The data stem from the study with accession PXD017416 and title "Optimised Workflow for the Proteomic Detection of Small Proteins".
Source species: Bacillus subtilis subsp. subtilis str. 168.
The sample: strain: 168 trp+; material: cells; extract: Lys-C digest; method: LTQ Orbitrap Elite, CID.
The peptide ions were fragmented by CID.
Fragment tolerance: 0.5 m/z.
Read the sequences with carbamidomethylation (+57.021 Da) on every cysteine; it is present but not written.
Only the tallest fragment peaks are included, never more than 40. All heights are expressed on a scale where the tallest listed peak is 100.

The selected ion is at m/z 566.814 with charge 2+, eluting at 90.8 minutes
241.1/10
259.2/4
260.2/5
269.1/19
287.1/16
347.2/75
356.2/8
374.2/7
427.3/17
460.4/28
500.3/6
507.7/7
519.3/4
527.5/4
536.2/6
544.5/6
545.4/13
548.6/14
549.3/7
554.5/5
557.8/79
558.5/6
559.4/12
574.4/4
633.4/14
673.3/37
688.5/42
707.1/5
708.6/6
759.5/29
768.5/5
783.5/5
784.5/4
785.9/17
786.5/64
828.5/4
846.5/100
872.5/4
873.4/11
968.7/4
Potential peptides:
1. (+43.01)-GSVSAEVISLK: fairly confident
Modified residues: carbamylation on the N-terminus
Elemental formula: C48H85N13O18
Share of listed intensity explained: 79%
Backbone bonds with an ion: 7 of 10
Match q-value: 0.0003
Source protein: Transaldolase (tal, P19669)
Position in protein: 53-63
Taxon: Bacillus subtilis
Observed mass: 1131.613 Da
Stretches of unproven order: G1-V3, L10-K11
Peak identities: {"846.5": "y8", "557.8": "parent-H2O++", "347.2": "y3", "786.5": "b8", "688.5": "y6", "673.3": "b7", "759.5": "y7", "460.4": "y4", "269.1": "b3-H2O", "427.3": "b5-H2O", "287.1": "b3", "559.4": "y5", "873.4": "b9", "356.2": "b4-H2O", "374.2": "b4", "260.2": "y2", "768.5": "b8-H2O", "828.5": "y8-H2O", "574.4": "b6", "259.2": "a3"}